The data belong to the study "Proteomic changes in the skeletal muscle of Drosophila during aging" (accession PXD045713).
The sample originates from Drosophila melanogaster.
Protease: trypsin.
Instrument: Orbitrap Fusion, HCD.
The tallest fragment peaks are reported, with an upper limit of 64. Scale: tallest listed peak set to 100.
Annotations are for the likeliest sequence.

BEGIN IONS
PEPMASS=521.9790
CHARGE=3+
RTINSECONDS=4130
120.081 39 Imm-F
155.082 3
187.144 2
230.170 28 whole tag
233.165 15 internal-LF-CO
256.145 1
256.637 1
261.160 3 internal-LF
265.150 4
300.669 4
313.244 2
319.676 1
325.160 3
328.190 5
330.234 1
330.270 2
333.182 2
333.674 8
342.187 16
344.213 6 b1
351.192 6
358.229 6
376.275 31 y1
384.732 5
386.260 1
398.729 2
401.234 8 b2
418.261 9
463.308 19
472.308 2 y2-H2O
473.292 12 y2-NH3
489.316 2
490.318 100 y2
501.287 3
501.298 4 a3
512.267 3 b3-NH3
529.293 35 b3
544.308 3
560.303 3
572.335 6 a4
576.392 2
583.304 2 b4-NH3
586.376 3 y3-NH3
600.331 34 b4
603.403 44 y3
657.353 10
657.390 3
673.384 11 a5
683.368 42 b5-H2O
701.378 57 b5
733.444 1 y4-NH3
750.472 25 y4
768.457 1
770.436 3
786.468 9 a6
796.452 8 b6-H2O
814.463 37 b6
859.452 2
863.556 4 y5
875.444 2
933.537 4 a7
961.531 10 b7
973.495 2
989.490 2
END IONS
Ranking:
1. (+229.16)-NGQATLFINK(+229.16) (0.99)
PTMs: a TMT 6/10/11-plex tag on the N-terminus and a TMT 6/10/11-plex tag on K10
Chemical formula: C65[13C]8H120N16[15N]2O19
Monoisotopic mass: 1562.9186 Da
Explained intensity: 81%
Cleavages seen: 9 of 9
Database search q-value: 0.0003
From protein: Protein Obscurin (Obsc, A8DYP0)
Order not fixed by the main ion series: none